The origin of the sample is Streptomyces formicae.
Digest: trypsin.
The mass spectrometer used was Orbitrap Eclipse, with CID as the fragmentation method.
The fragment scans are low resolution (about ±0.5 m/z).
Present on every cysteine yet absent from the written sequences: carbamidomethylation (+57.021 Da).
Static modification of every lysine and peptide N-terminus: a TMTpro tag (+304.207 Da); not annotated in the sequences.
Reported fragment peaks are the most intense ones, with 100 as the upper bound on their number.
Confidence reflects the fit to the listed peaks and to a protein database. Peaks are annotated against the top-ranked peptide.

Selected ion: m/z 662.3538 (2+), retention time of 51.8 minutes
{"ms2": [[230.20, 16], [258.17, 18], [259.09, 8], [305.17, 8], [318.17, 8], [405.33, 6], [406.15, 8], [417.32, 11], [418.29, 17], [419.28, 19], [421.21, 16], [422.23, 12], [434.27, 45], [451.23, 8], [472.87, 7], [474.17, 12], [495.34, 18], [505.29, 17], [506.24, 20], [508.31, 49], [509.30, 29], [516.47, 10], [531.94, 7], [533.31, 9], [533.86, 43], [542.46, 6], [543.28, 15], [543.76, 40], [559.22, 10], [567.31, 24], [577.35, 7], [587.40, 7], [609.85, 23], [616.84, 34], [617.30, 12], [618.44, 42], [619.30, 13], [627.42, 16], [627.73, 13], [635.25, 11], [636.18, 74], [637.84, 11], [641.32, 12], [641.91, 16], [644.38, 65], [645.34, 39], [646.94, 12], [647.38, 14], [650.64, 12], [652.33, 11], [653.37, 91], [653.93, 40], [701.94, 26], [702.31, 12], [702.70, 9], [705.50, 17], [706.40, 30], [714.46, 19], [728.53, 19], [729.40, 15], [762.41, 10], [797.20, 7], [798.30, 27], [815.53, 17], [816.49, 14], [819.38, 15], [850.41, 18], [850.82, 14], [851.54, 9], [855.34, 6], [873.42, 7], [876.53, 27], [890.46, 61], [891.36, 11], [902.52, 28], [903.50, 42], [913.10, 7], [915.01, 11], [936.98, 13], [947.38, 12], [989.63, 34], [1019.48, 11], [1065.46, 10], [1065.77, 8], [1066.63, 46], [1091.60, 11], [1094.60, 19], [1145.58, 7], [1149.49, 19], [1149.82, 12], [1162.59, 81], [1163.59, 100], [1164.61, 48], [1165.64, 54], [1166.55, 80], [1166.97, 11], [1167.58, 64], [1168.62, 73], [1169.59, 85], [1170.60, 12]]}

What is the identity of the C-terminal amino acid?
That is arginine (R).

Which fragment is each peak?
318.17 is y2-NH3 | 434.27 is b1 | 505.29 is b2 | 618.44 is b3 | 619.30 is y5 | 653.37 is precursor-H2O(2+) | 705.50 is b4 | 706.40 is y6 | 762.41 is b5 | 819.38 is y7 | 873.42 is y8-NH3 | 876.53 is b6 | 890.46 is y8 | 891.36 is y8 13C | 989.63 is b7

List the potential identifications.
1) EALSGNLCR: near certain, 99%

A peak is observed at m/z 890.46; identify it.
m/z 890.46 represents y8, namely the last 8 residues (ALSGNLCR), charge 1+.

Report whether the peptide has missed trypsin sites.
No missed sites.

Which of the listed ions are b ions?
b1, b2, b3, b4, b5, b6 and b7.

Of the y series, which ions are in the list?
y5, y6, y7 and y8.